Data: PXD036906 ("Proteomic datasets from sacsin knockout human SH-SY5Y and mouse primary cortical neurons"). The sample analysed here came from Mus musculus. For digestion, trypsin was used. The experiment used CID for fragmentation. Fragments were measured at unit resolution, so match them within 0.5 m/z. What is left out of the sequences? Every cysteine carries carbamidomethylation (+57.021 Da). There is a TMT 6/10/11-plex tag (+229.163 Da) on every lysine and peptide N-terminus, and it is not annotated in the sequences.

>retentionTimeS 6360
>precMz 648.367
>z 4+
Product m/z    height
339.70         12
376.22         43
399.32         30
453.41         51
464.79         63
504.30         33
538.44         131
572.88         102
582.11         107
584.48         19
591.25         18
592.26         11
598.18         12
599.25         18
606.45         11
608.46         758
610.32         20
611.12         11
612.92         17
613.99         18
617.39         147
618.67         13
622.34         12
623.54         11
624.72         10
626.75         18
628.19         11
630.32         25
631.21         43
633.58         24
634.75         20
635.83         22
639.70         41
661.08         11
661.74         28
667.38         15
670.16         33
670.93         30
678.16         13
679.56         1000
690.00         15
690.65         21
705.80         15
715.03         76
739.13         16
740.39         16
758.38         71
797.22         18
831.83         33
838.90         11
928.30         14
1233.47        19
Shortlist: {"INVVAAMFSAPPFPAAVSSQK": "99%"}
Molecular formula: C114[13C]8H194N26[15N]2O31S
Theoretical neutral mass: 2589.4395 Da
Intensity explained: 77%
Taxon: Mus musculus
Precursor neutral mass: 2589.439 Da
Order taken from the database: I1-A6, S9-A10, P12-S19
Fragment annotation: 679.56 is y11(2+), 608.46 is b10-H2O(2+), 617.39 is b10(2+), 538.44 is b3-H2O or b8(2+), 582.11 is b9(2+) or y9(2+), 572.88 is b9-H2O(2+), 758.38 is y13(2+), 464.79 is b7(2+), 631.21 is y10(2+), 376.22 is y1, 504.30 is y2, 831.83 is y14(2+), 399.32 is b6(2+)